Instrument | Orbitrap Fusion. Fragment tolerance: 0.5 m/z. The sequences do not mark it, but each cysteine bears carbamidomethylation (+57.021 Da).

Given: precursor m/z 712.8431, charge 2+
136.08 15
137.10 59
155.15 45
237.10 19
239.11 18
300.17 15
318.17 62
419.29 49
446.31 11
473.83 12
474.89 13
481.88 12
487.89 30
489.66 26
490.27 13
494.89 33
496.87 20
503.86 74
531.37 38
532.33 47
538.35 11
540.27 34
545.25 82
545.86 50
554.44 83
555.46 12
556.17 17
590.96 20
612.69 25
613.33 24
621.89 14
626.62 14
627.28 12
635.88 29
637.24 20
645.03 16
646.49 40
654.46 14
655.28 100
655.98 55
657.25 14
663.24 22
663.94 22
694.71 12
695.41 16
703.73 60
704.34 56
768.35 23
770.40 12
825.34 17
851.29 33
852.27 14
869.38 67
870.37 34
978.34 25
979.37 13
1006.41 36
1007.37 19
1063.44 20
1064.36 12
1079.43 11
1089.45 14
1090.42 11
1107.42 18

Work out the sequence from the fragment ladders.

The precursor is at m/z 712.8431, its charge is 2+, and its neutral mass is 1423.672 Da.

y ions, from the C-terminus, starting at water plus a proton (19.018):
y? 155.15: +136.13 = an open gap
y? 318.17: +163.02 = Y
y? 419.29: +101.12 = T
y? 556.17: +136.88 = H
y? 657.25: +101.08 = T
y? 770.40: +113.15 = L/I
Delta (MH+ - last y): 654.28 = an open gap

b ladder as read from the N-terminus, with a proton (1.007) as the base:
b? 540.27: +539.26 = an open gap
b? 655.28: +115.01 = D
b? 768.35: +113.07 = L/I
b? 869.38: +101.03 = T
b? 1006.41: +137.03 = H
b? 1107.42: +101.01 = T
Going from the last b ion to the whole peptide (MH+ minus water): 299.25 = a gap that could be L/I + W

Putting the steps together: [539.26 Da]DLTHTY[136.13 Da]. This is not a full sequence. Mass does not tell L from I, so L stands for either.

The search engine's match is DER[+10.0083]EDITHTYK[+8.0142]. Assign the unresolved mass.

The gap of 539.26 is DER[+10.0083]E, calculated 539.222.
The gap of 136.13 is K[+8.0142], calculated 136.109.
Its calculated mass is 1423.670 Da, and the precursor gives 1423.672.

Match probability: 99%
Explained peaks:
m/z 136.08: imm. Y
m/z 137.10: y1-H2O
m/z 155.15: y1
m/z 300.17: y2-H2O
m/z 318.17: y2
m/z 419.29: y3
m/z 503.86: b8(2+)
m/z 538.35: y4-H2O
m/z 540.27: b4
m/z 554.44: b9(2+)
m/z 556.17: y4
m/z 590.96: y9(2+)
m/z 637.24: b5-H2O
m/z 655.28: b5
m/z 657.25: y5
m/z 703.73: p-H2O(2+)
m/z 768.35: b6
m/z 770.40: y6
m/z 869.38: b7
m/z 870.37: b7+i
m/z 1006.41: b8
m/z 1007.37: b8+i
m/z 1089.45: b9-H2O
m/z 1090.42: b9-H2O+i
m/z 1107.42: b9